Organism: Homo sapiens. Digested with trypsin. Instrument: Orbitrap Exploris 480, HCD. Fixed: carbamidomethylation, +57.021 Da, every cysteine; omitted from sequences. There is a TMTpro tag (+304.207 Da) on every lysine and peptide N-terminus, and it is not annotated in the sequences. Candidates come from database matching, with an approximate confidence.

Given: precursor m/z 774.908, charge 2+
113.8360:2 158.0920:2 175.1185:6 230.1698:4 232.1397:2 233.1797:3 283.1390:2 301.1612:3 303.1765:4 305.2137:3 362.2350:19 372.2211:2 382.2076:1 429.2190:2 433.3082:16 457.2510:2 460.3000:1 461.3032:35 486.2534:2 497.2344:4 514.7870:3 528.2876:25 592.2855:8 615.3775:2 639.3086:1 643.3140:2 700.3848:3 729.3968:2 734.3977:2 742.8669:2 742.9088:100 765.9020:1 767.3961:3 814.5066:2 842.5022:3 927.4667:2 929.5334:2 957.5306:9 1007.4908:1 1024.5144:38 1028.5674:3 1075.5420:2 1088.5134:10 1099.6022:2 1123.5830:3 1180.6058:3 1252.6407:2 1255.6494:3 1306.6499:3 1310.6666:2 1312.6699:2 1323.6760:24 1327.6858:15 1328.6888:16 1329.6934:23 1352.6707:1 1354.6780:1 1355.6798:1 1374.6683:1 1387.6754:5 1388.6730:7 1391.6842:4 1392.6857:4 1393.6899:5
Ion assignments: y(1) at 175.12, y(2) at 232.14, y(3) at 303.18, y(6) at 592.29, y(11) at 1088.51, b(1) at 362.24, b(2) at 461.30, b(4) at 615.38, b(6) at 842.50, b(7) at 957.53, b(8) at 1028.57, b(9) at 1099.60, y(1)-NH3 at 158.09, y(5)-CH4SO at 457.25, y(6)-CH4SO at 528.29, y(7)-CH4SO at 643.31, y(10)-CH4SO at 927.47, y(11)-CH4SO at 1024.51, y(12)-CH4SO at 1123.58, a(2) at 433.31, a(6) at 814.51, a(7) at 929.53, precursor-CH4SO++ at 742.91, precursor-H2O++ at 765.90, int. PGQ at 283.14, int. VPGQ at 382.21, int. PGQVD at 497.23, tag ion at 305.21
Call: GVPGQVDAAM(ox)AGR, probability 99%
Modifications: oxidation on M10
Monoisotopic mass: 1547.8051 Da
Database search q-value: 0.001
Protein match: Vitronectin (VTN, P04004)
Location: 341-353
Taxon: Homo sapiens
Precursor neutral mass: 1547.801 Da